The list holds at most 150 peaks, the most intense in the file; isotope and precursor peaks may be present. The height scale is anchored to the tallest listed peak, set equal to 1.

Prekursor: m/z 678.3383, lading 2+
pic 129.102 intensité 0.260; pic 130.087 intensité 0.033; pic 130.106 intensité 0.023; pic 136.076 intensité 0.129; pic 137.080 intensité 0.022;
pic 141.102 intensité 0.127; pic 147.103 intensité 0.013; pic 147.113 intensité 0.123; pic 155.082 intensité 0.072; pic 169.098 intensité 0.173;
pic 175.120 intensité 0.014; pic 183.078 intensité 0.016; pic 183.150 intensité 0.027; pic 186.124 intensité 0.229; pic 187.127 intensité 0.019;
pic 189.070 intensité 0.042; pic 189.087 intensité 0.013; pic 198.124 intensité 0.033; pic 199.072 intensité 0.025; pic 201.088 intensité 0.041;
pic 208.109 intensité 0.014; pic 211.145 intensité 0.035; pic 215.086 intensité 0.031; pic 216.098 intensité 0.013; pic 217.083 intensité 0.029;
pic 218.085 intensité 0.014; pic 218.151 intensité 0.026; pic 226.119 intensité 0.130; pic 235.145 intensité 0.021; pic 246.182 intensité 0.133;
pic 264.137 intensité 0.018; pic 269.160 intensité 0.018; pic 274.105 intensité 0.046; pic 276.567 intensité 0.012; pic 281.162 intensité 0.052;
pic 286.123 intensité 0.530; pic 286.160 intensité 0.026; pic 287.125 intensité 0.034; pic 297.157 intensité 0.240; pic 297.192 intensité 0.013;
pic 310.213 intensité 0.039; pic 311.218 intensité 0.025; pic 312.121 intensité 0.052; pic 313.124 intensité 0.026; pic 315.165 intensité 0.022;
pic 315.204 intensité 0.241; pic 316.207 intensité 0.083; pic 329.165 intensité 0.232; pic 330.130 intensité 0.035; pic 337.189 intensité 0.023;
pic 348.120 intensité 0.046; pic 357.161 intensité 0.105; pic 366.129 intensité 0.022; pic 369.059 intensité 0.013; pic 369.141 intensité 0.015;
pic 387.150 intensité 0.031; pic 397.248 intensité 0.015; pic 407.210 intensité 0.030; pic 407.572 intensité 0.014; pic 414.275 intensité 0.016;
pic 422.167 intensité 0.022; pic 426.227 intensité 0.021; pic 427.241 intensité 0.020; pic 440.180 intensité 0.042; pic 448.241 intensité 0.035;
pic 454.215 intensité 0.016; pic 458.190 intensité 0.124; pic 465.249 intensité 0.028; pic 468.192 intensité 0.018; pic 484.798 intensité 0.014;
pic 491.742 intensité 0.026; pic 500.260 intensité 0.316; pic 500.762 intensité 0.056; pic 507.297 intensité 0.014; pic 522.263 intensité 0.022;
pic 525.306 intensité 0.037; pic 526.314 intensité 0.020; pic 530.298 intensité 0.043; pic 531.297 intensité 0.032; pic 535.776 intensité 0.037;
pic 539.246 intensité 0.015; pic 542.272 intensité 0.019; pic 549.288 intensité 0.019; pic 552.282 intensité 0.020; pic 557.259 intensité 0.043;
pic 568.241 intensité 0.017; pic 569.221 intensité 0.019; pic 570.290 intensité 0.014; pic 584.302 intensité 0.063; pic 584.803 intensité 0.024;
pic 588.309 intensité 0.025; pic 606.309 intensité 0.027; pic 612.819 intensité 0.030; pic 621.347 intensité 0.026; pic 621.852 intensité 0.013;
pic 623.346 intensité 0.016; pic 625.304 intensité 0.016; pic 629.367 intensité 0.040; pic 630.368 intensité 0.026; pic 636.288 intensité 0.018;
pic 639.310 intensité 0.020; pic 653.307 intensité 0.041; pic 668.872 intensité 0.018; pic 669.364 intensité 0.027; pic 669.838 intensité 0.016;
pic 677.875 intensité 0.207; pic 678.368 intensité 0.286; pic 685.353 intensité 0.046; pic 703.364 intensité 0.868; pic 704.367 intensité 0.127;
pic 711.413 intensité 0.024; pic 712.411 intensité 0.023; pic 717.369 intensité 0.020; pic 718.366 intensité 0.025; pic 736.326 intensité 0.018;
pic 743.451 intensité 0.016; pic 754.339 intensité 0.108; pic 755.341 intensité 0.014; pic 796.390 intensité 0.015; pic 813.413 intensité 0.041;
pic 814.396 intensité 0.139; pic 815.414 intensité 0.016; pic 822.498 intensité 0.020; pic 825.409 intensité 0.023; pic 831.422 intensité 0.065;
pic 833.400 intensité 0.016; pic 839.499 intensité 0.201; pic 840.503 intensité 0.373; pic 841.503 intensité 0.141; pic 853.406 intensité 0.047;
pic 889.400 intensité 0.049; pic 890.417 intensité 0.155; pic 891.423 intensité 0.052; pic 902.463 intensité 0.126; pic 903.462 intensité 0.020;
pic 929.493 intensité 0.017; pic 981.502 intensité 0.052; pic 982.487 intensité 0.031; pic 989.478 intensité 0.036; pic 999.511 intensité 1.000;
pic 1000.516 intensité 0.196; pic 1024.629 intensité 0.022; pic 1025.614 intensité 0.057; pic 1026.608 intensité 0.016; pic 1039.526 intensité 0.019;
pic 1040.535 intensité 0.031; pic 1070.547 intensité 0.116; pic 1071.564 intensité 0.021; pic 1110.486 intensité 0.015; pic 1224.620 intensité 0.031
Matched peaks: 129.102 [y1-H2O]; 130.087 [y1-NH3]; 130.106 [y1-H2O+i]; 141.102 [PA-CO internal]; 147.113 [y1]; 155.082 [GP internal]; 169.098 [PA internal]; 189.070 [b2]; 189.087 [TS internal]; 198.124 [QP-CO internal]; 226.119 [QP internal]; 246.182 [y2]; 286.123 [b3]; 287.125 [b3+i]; 297.157 [PAQ internal]; 329.165 [a4]; 337.189 [PAPA internal]; 357.161 [b4]; 407.210 [y8-H2O^2]; 448.241 [y4]; 454.215 [b5]; 458.190 [PGTSN[Deamidated] internal]; 465.249 [PAPAQ internal]; 491.742 [y10-NH3^2]; 500.260 [y10^2]; 500.762 [y10^2+i]; 535.776 [y11^2]; 549.288 [y5]; 552.282 [PAQPGT internal]; 557.259 [PGTSN[Deamidated]V internal]; 584.302 [y12^2]; 584.803 [y12^2+i]; 606.309 [y6]; 612.819 [y13^2]; 636.288 [b7-NH3]; 653.307 [b7]; 685.353 [y7-H2O]; 703.364 [y7]; 704.367 [y7+i]; 813.413 [y8-H2O]; 814.396 [y8-NH3]; 831.422 [y8]; 890.417 [b10-H2O]; 891.423 [b10-H2O+i]; 902.463 [y9]; 903.462 [y9+i]; 981.502 [y10-H2O]; 982.487 [y10-NH3]; 999.511 [y10]; 1000.516 [y10+i]; 1070.547 [y11]; 1110.486 [b12]; 1224.620 [y13]
Sequence: MGPAPAQPGTSN[Deamidated]VK, confident
Mods: deamidation on N12
Calculated monoisotopic mass: 1354.6551 Da
Precursor mass error: +5.1 ppm
Bonds covered: 12 of 13
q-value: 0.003
Neutral mass: 1354.662 Da

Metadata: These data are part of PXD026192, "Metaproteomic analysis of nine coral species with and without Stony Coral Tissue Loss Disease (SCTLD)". Recorded for this sample: organism: Diploria labyrinthiformis; material: coral nubbin (tissue with skeleton). enzyme=trypsin. The mass spectrometer used for acquisition was Orbitrap Fusion Lumos.